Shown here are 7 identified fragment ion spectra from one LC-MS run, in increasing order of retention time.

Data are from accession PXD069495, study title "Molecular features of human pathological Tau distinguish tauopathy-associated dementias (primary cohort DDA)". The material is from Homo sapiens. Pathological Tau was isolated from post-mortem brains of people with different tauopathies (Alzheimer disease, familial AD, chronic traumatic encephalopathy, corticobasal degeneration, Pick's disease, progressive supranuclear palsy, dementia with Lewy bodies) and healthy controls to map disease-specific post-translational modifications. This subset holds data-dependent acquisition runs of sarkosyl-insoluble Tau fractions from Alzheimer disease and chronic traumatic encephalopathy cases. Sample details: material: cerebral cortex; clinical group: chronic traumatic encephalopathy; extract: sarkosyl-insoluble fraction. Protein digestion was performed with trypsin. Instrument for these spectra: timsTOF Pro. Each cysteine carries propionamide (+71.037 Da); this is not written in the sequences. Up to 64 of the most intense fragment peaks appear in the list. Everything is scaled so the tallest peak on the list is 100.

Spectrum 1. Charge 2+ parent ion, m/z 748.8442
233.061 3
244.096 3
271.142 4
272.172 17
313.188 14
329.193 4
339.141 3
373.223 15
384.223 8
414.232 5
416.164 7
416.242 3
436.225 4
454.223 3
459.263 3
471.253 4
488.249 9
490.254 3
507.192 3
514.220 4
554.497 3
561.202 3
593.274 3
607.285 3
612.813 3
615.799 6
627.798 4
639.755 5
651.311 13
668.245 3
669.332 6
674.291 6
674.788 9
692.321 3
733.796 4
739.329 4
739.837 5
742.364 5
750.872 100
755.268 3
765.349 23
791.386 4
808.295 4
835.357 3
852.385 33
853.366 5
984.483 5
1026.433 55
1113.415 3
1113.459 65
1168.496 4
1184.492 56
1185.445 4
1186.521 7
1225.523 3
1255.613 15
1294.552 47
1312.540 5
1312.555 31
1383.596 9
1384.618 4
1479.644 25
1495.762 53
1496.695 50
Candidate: LAQASCSNYDTPR
How sure: confident
Not ruled out: -
Share of listed intensity explained: 50%
Bond coverage: 11 of 12
Matched peaks: 271.142 = int AQA, 272.172 = y2, 313.188 = b3, 373.223 = y3, 384.223 = b4, 454.223 = b5-17, 471.253 = b5, 488.249 = y4, 651.311 = y5, 739.837 = prec-18^2, 765.349 = y6, 835.357 = y7-17, 852.385 = y7, 1026.433 = y8, 1113.459 = y9, 1184.492 = y10, 1225.523 = b11, 1294.552 = y11-18, 1312.555 = y11, 1383.596 = y12

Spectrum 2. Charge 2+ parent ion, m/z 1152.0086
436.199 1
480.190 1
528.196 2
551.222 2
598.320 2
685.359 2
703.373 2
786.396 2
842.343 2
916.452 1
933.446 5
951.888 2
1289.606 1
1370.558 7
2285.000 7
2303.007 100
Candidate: LSSLSSQTEPTSAGDQYDCSR
How sure: fairly confident
Not ruled out: -
Share of listed intensity explained: 89%
Bond coverage: 6 of 20
Matched peaks: 436.199 = y3, 551.222 = y4, 786.396 = b8-18, 842.343 = y6, 933.446 = b9, 951.888 = y17^2, 1289.606 = b13, 1370.558 = y12, 2303.007 = prec

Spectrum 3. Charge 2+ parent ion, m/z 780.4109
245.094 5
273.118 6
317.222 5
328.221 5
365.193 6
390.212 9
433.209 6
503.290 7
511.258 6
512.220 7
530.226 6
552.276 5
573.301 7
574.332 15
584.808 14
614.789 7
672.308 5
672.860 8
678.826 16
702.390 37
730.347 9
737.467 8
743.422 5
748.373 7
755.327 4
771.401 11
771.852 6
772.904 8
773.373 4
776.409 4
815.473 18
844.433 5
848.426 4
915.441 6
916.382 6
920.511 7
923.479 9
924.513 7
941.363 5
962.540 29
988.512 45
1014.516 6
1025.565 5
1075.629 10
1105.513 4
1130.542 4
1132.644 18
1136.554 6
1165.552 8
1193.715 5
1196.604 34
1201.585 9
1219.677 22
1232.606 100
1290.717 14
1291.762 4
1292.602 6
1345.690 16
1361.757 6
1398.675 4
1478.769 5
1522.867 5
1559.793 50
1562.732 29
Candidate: TLLPM(+15.99)PGVM(+15.99)VGDIGK
How sure: fairly confident
Not ruled out: -
Share of listed intensity explained: 25%
Bond coverage: 4 of 14
Matched peaks: 317.222 = y3, 328.221 = b3, 771.401 = prec-18^2, 924.513 = y10-64, 988.512 = y10, 1232.606 = y12, 1345.690 = y13

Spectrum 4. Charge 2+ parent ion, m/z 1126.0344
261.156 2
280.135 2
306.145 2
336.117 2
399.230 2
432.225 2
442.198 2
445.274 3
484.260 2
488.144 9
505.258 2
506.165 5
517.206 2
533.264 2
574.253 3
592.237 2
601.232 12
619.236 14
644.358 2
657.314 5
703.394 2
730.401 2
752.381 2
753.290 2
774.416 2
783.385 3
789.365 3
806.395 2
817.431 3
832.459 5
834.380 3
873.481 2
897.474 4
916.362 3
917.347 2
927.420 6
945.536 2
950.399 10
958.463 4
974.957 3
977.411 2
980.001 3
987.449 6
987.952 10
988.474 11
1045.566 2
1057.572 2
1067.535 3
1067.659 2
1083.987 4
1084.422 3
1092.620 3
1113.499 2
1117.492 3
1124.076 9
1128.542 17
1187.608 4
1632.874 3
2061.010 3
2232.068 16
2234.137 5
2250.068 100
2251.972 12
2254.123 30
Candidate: EM(+15.99)NDLPDTQVFICTSPLLK
How sure: fairly confident
Not ruled out: -
Share of listed intensity explained: 14%
Bond coverage: 5 of 18
Matched peaks: 488.144 = b4-18, 506.165 = b4, 601.232 = b5-18, 619.236 = b5, 832.459 = y7, 873.481 = y15^2, 945.536 = y8, 1092.620 = y9, 1632.874 = y14

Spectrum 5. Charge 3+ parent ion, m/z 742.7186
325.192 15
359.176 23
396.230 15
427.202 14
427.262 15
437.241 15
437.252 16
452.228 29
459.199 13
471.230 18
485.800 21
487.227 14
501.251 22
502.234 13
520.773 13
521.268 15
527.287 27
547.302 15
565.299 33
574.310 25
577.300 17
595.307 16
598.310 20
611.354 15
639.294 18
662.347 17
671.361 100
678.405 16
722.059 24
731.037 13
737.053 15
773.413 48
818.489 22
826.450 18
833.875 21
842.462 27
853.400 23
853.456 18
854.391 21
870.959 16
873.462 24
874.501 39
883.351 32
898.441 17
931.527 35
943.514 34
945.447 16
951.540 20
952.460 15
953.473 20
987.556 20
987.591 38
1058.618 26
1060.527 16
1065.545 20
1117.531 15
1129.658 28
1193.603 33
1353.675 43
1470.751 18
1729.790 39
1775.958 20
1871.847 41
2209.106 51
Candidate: NSLHLLM(+15.99)ETLNATTPHYVR
How sure: fairly confident
Not ruled out: -
Share of listed intensity explained: 25%
Bond coverage: 7 of 18
Matched peaks: 437.241 = y7^2, 437.252 = y3, 452.228 = b4, 520.773 = y9-18^2, 521.268 = y9-17^2, 547.302 = b5-18, 565.299 = b5, 574.310 = y4, 577.300 = y10-18^2, 671.361 = y5, 678.405 = b6, 737.053 = prec-17^3, 873.462 = y7, 1353.675 = b12

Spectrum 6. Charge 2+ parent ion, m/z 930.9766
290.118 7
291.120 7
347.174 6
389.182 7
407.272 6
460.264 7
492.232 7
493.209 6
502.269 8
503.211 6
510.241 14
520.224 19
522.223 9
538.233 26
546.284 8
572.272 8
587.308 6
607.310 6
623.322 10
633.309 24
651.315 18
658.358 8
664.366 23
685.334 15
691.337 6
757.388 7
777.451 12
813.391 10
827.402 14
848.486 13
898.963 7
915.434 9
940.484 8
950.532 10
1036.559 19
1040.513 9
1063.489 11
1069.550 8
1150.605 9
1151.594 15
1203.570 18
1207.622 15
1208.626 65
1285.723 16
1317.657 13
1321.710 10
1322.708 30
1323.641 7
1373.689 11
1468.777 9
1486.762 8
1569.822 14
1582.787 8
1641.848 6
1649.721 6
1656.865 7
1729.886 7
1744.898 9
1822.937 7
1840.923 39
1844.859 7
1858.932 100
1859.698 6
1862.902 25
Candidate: GM(+15.99)GLLGLYNLQYFAER
How sure: fairly confident
Not ruled out: -
Share of listed intensity explained: 11%
Bond coverage: 7 of 15
Matched peaks: 658.358 = b7, 685.334 = y5, 813.391 = y6, 1040.513 = y8, 1203.570 = y9, 1373.689 = y11, 1468.777 = y12-18, 1486.762 = b13, 1656.865 = y14

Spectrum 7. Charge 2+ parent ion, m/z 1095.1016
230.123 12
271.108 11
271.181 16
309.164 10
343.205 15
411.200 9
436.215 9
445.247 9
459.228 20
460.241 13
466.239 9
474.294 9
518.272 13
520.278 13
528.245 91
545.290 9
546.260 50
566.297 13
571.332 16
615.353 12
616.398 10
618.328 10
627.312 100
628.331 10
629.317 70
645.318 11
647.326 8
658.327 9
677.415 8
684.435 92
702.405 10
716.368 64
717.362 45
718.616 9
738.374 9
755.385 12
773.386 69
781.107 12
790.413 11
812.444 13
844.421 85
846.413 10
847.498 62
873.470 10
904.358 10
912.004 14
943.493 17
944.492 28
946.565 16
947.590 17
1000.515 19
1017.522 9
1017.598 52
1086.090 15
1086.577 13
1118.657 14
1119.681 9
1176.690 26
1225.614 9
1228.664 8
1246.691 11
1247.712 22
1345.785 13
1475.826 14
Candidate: KWRCAGQVTIQGPAPPRPR
How sure: fairly confident
Not ruled out: -
Share of listed intensity explained: 25%
Bond coverage: 5 of 18
Matched peaks: 627.312 = b4-18, 645.318 = b4, 716.368 = b5, 755.385 = b6-18, 773.386 = b6, 847.498 = y8, 1000.515 = b8, 1086.090 = prec-18^2, 1086.577 = prec-17^2